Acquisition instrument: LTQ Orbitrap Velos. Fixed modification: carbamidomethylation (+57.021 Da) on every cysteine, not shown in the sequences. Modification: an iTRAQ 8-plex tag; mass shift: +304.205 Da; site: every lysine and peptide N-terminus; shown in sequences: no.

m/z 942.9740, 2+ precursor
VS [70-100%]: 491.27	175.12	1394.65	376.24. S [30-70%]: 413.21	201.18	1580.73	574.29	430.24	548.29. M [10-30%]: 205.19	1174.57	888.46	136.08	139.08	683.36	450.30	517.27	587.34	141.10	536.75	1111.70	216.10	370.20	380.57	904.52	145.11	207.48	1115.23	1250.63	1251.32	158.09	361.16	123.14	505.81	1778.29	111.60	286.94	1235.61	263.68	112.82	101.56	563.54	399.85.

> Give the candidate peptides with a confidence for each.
{"ADGYSQASNLGSPSAR": "confident, 99%"}

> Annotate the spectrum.
m/z 136.08: Y immonium
m/z 158.09: y1-NH3+
m/z 175.12: y1+
m/z 216.10: int(SQ)
m/z 376.24: b1+
m/z 413.21: y4-NH3+
m/z 430.24: y4+
m/z 491.27: b2+
m/z 517.27: y5+
m/z 548.29: b3+
m/z 574.29: y6+
m/z 888.46: y9+
m/z 1174.57: y12+
m/z 1394.65: y14+